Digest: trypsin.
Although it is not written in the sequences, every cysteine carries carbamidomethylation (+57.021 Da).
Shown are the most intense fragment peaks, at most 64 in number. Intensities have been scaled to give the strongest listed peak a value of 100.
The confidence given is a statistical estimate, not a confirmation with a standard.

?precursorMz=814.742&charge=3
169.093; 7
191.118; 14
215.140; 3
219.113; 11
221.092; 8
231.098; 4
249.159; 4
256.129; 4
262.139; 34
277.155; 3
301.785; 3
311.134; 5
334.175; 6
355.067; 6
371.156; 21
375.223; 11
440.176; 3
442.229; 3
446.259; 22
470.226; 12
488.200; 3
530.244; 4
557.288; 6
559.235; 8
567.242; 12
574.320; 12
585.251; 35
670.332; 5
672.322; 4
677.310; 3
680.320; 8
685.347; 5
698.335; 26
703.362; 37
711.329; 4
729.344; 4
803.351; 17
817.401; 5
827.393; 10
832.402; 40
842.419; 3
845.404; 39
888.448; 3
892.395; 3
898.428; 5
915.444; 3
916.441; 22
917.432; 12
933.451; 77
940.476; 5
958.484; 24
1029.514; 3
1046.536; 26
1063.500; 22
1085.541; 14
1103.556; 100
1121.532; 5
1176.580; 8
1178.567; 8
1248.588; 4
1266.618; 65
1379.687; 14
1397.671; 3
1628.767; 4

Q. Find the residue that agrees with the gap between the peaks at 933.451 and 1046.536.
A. Observed difference: 113.085. Matching residue: leucine or isoleucine (L/I). Residue mass: 113.084.

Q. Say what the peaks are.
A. {"262.139": "y2 +DK", "375.223": "y3 +I", "446.259": "y4 +A", "574.320": "y5 +Q", "703.362": "y6 +E", "832.402": "y7 +E", "933.451": "y8 +T", "1046.536": "y9 +L", "1103.556": "y10 +G", "1266.618": "y11 +Y", "1379.687": "y12 +L", "219.113": "b2 +FA", "803.351": "b8", "916.441": "b9 +L", "1063.500": "b10 +F", "1176.580": "b11 +L", "557.288": "y5-NH3", "685.347": "y6-H2O", "915.444": "y8-H2O", "1029.514": "y9-NH3", "1085.541": "y10-H2O", "898.428": "b9-H2O", "191.118": "a2", "888.448": "a9", "215.140": "LT internal", "221.092": "YG internal", "231.098": "TE internal", "249.159": "LY-CO internal", "256.129": "PAS internal", "277.155": "LY internal", "334.175": "LYG internal", "371.156": "PASD internal", "442.229": "EQAI internal", "470.226": "PASDV internal", "488.200": "TEEQ internal", "585.251": "PASDVD internal"}

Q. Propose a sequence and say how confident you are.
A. FAPASDVDLFLYGLTEEQAIDK (prob. 0.99)

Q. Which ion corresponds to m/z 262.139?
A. m/z 262.139 is identified as y2, representing the last 2 residues (DK), charge 1+.